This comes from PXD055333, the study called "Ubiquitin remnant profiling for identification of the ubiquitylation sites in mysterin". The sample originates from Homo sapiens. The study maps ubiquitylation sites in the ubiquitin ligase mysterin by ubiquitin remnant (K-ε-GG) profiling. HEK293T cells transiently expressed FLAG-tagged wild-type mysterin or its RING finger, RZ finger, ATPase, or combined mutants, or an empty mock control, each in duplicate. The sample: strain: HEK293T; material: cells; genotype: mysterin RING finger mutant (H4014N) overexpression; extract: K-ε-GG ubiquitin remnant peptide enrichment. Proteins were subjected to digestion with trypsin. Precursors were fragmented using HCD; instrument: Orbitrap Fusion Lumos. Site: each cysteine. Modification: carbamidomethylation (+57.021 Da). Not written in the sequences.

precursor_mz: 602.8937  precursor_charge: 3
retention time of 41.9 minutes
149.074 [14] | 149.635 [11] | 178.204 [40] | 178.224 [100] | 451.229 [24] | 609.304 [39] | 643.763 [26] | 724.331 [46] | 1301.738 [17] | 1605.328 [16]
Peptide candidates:
#1 MCDNCCK[GG]DSAFER: 90%
Modifications: a diglycine remnant of ubiquitin on K7 | Chemical formula: C68H107N23O27S4 | Precursor mass error: +0.2 ppm | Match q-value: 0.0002 | From protein: ATP-dependent DNA helicase Q1 (RECQL, P46063) | Taxon: Homo sapiens | Neutral mass: 1805.659 Da | Residues whose order the peaks leave open: M1-N4, C5-K7, S9-A10, F11-R13
Marked peaks: 451.23 -> y3 | 609.30 -> y5 | 643.76 -> y9++ | 724.33 -> y6